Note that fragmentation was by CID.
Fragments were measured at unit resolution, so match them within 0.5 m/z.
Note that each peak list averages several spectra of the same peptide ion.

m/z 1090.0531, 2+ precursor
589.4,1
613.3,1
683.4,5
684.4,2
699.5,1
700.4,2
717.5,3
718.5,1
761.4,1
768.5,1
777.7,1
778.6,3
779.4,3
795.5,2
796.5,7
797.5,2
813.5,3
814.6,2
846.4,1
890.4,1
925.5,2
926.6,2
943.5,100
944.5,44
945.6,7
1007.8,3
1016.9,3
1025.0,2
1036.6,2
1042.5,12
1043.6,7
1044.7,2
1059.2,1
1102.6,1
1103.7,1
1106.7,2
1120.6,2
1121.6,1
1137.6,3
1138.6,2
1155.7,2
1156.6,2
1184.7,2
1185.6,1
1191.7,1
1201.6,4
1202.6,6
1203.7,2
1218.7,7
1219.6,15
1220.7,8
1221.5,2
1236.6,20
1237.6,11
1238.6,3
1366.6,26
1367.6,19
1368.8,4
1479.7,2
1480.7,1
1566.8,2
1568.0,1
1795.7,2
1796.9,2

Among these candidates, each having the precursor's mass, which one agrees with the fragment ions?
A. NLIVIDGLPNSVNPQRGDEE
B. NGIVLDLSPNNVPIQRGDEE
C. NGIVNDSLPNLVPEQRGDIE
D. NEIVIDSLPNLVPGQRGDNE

Candidate C, NGIVNDSLPNLVPEQRGDIE.

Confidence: confident
What each peak is:
mz,ion
943.5,y8
944.5,y8+i
1366.6,y12
1236.6,b12
1367.6,y12+i
1219.6,b12-17
1042.5,y9
1237.6,b12+i
1220.7,b12-17+i
796.5,b8-17
1218.7,b12-18
1043.6,y9+i
683.4,b7-17
717.5,y6
813.5,b8
1120.6,b11-17
925.5,y8-18
797.5,b8-17+i
795.5,b8-18
684.4,b7-17+i
814.6,b8+i
926.6,y8-18+i
718.5,y6+i
1121.6,b11-17+i